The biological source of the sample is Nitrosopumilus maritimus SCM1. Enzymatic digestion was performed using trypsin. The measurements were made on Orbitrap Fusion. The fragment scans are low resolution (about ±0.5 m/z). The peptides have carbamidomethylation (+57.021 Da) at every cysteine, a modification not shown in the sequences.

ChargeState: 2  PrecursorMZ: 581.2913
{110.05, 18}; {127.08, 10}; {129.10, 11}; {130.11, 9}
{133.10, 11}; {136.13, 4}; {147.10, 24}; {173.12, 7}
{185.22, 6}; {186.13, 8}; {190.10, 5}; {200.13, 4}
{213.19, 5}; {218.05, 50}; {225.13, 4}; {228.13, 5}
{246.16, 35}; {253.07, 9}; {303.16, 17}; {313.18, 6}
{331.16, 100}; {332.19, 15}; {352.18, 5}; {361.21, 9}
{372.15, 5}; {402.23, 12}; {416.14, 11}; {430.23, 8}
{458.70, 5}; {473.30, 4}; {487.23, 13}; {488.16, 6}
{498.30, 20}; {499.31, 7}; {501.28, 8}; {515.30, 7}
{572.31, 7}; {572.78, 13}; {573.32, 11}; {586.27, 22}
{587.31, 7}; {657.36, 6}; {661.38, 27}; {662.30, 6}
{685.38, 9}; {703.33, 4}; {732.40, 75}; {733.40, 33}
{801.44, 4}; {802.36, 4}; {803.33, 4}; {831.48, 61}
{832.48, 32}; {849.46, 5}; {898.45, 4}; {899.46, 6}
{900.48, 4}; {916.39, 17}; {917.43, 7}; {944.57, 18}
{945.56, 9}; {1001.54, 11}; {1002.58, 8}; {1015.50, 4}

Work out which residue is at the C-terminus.
K (lysine).

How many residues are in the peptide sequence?
10 amino acid residues.

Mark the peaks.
[(147.10, "y1"), (246.16, "y2"), (361.21, "y3"), (498.30, "y4"), (661.38, "y5"), (732.40, "y6"), (831.48, "y7"), (416.14, "y7(2+)"), (944.57, "y8"), (1001.54, "y9"), (218.05, "b2"), (331.16, "b3"), (430.23, "b4"), (501.28, "b5"), (801.44, "b7"), (916.39, "b8"), (1015.50, "b9"), (129.10, "y1-H2O"), (228.13, "y2-H2O"), (200.13, "b2-H2O"), (313.18, "b3-H2O"), (898.45, "b8-H2O"), (133.10, "a1"), (190.10, "a2"), (303.16, "a3"), (402.23, "a4"), (572.31, "precursor-H2O(2+)"), (110.05, "Imm-H"), (136.13, "Imm-Y"), (499.31, "y4 isotope"), (662.30, "y5 isotope"), (733.40, "y6 isotope"), (832.48, "y7 isotope"), (917.43, "b8 isotope"), (945.56, "y8 isotope"), (1002.58, "y9 isotope")]

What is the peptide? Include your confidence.
CGLVAYHDVK
How sure: 99%

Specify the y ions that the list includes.
y1, y2, y3, y4, y5, y6, y7, y8 and y9.

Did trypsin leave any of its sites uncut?
Zero.

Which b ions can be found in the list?
b2, b3, b4, b5, b7, b8 and b9.

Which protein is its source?
DNA-directed RNA polymerase subunit beta (Nmar_0347, A9A459), residues 1060 to 1069.